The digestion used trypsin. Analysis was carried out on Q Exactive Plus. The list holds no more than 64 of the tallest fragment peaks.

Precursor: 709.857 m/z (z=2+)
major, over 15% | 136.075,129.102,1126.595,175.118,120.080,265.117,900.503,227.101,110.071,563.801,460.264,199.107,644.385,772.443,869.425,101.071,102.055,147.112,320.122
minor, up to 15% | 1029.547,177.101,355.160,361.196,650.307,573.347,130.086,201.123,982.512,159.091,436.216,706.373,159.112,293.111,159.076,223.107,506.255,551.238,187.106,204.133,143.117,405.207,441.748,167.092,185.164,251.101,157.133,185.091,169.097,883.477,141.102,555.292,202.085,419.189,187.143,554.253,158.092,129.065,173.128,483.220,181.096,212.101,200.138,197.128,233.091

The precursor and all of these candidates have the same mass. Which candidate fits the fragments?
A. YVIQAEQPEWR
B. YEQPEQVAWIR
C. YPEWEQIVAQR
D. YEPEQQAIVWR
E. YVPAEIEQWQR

Answer: D
Count of matched b and y ions: 2 for A, 6 for B, 2 for C, 11 for D and 1 for E.

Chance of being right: 99%
What each peak is: imm(Q) 101.071 | imm(E) 102.055 | imm(Y) 136.075 | y1-NH3 158.092 | imm(W) 159.091 | y1 175.118 | int(EP-CO) 199.107 | int(EP) 227.101 | a2 265.117 | b2 293.111 | int(PEQ) 355.160 | y2 361.196 | y3 460.264 | int(PEQQ) 483.220 | int(PEQQA) 554.253 | y9-NH3++ 555.292 | y9++ 563.801 | y4 573.347 | y5 644.385 | y6 772.443 | y7-NH3 883.477 | y7 900.503 | y8 1029.547 | y9 1126.595